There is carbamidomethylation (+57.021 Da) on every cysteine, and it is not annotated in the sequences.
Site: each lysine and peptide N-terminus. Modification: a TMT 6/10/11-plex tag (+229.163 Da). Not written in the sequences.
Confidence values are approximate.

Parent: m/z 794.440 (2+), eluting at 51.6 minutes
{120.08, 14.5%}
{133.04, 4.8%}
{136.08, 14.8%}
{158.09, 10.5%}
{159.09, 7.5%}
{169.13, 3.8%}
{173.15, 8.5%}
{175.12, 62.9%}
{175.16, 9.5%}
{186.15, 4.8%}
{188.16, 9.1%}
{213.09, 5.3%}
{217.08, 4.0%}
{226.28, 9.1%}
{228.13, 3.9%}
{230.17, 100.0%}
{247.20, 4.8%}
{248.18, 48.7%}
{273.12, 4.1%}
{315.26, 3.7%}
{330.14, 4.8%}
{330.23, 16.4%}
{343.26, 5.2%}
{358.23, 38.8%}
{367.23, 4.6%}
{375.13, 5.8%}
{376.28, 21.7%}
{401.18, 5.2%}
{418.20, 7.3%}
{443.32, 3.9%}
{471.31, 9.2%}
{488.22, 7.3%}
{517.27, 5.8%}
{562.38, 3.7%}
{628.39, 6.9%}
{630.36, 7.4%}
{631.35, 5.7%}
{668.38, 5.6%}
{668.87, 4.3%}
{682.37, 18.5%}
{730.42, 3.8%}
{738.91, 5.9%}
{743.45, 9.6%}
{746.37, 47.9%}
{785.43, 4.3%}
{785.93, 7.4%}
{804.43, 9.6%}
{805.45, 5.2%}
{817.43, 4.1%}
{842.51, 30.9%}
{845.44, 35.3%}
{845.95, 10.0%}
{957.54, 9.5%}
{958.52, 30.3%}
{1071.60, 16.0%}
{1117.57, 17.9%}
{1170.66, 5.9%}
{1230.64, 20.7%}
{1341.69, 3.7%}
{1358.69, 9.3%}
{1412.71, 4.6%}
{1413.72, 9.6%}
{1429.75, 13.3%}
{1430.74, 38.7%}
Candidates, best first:
  QLCDVILVAGDR (confidence 99%)
Mods: only the fixed ones
Formula: C65[13C]4H119N18[15N]O21S
Calculated monoisotopic mass: 1586.8653 Da
Share of listed intensity explained: 62%
Bond coverage: 9 of 11
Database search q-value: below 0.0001
Precursor neutral mass: 1586.865 Da
Order not shown by the fragments: A9-D11
Labelled peaks:
ion	m/z
immonium C(cam)	133.04
y1-17	158.09
y1	175.12
internal VAG	228.13
intact tag	230.17
y2-17	273.12
y3-17	330.14
a1	330.23
b1	358.23
internal CDV	375.13
y4-17	401.18
y4	418.20
a2	443.32
b2	471.31
internal LCDV	488.22
y5	517.27
y6	630.36
b3	631.35
y7	743.45
b4	746.37
prec-18^2	785.43
prec-17^2	785.93
y8	842.51
b5	845.44
y9	957.54
b6	958.52
b7	1071.60
y10	1117.57
b8	1170.66
y11	1230.64

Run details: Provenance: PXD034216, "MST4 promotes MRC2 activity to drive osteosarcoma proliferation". This sample is of Homo sapiens origin. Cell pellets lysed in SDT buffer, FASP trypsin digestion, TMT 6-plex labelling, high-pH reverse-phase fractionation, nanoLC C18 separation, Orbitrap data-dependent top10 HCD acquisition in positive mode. Conditions of this sample: strain: SaOS-2; material: osteosarcoma cells; tmt mix: MST4 overexpression and empty vector control, three replicates each. Peptides were generated by digestion with trypsin. Instrument = Orbitrap Fusion; fragmentation = HCD.